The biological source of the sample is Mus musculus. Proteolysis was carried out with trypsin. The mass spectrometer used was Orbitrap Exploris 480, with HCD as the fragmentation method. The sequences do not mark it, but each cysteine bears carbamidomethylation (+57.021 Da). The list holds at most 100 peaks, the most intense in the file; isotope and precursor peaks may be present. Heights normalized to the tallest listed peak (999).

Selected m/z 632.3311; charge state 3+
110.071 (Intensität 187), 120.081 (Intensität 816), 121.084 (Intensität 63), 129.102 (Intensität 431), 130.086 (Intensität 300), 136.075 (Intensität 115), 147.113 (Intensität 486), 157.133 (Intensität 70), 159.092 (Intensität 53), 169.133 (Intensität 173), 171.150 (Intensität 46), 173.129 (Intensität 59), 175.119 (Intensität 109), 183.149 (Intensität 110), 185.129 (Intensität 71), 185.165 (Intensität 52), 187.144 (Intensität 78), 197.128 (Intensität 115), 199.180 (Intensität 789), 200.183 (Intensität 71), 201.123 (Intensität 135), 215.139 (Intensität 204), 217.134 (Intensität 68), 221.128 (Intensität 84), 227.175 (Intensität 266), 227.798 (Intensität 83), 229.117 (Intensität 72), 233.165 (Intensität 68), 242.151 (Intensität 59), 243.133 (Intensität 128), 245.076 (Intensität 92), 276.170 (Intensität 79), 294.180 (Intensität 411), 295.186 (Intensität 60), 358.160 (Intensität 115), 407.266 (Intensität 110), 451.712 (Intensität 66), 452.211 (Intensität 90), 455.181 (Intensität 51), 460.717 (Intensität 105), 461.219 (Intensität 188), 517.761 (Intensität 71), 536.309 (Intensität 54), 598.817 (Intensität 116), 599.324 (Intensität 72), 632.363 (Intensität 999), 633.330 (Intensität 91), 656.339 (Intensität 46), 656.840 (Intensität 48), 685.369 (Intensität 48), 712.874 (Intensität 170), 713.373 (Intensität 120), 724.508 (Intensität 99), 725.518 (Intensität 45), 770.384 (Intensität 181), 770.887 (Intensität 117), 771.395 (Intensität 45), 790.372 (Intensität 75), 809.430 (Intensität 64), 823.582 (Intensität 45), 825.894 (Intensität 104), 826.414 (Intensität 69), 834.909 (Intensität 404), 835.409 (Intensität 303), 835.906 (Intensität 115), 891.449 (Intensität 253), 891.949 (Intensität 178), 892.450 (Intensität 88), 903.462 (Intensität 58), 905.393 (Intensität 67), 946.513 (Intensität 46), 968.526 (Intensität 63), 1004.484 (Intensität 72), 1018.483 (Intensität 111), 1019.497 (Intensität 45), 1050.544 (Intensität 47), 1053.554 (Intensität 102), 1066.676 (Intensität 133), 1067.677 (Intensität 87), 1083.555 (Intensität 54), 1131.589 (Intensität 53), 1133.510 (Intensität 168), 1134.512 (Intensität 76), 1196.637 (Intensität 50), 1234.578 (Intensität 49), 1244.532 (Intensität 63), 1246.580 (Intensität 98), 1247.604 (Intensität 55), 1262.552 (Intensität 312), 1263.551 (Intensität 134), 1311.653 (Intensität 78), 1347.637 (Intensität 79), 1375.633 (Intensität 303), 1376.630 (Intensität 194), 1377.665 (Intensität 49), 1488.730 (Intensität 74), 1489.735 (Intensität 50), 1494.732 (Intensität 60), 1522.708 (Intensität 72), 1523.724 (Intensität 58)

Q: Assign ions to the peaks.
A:
y(1) +K	147.113
y(2) +F	294.180
y(3) +L	407.266
y(4) +E	536.309
y(7) +RFE	968.526
y(9) +LD	1196.637
y(9)^2	598.817
y(10) +D	1311.653
y(10)^2	656.339
y(11)^2 +L	712.874
y(12)^2 +D	770.384
y(13)^2 +E	834.909
y(14)^2 +L	891.449
b(2) +IL	227.175
b(9)	1083.555
b(12) +FEE	1488.730
y(1)-H2O	129.102
y(1)-NH3	130.086
y(2)-H2O	276.170
y(13)-H2O^2	825.894
a(2)	199.180
internal-DL-CO	201.123
internal-LE-CO	215.139
internal-DL	229.117
internal-LE	243.133
internal-ED	245.076
internal-LED	358.160
imm. F	120.081
imm. F isotope	121.084
a(2) isotope	200.183
y(2) isotope	295.186
y(9)^2 isotope	599.324
y(10)^2 isotope	656.840
y(11)^2 isotope	713.373
y(12)^2 isotope	770.887
y(12)^2 2nd isotope	771.395
y(13)^2 isotope	835.409
y(13)^2 2nd isotope	835.906
y(14)^2 isotope	891.949
y(14)^2 2nd isotope	892.450
b(12) isotope	1489.735

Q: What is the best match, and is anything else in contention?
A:
- ILEDLDLDRFEELFK	confident, 99%

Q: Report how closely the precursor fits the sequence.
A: We calculate m/z 632.3314, so the error is -0.5 ppm.

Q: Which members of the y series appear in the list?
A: y1, y2, y3, y4, y7, y9, y10, y11, y12, y13 and y14.

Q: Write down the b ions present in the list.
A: b2, b9 and b12.

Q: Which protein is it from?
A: Formin-like protein 3 (Fmnl3, Q6ZPF4), residues 597 to 611.